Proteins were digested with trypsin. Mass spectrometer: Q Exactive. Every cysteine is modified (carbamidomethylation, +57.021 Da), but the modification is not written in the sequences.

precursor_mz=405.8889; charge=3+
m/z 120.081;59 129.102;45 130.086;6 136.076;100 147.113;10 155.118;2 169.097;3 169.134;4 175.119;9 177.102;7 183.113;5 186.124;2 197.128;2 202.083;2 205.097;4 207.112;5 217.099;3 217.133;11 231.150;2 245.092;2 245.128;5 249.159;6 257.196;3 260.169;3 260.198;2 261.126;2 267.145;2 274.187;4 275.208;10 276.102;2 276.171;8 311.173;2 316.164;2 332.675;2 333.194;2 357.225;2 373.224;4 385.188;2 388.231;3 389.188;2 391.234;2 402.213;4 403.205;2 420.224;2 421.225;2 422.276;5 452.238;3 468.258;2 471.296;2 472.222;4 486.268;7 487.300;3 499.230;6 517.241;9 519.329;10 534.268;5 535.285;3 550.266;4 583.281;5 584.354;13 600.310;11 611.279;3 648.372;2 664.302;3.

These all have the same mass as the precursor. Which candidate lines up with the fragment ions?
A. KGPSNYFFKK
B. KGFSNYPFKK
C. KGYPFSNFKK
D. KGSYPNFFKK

Which one? B, KGFSNYPFKK. Totals of matched b and y ions: 5 for A, 9 for B, 5 for C and 5 for D.

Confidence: near certain, 99%
Fragment ions:
ion	m/z
imm. F	120.081
y1-H2O	129.102
y1-NH3	130.086
imm. Y	136.076
y1	147.113
b2-NH3	169.097
internal-GF-CO	177.102
b2	186.124
internal-SN	202.083
internal-GF	205.097
internal-PF-CO	217.133
internal-PF	245.128
y2-H2O	257.196
y4 2+	260.169
internal-YP	261.126
y2	275.208
internal-FK	276.171
b3-NH3	316.164
b3	333.194
internal-PFK	373.224
b4-H2O	402.213
b4	420.224
y3	422.276
b5-NH3	517.241
y4	519.329
b5	534.268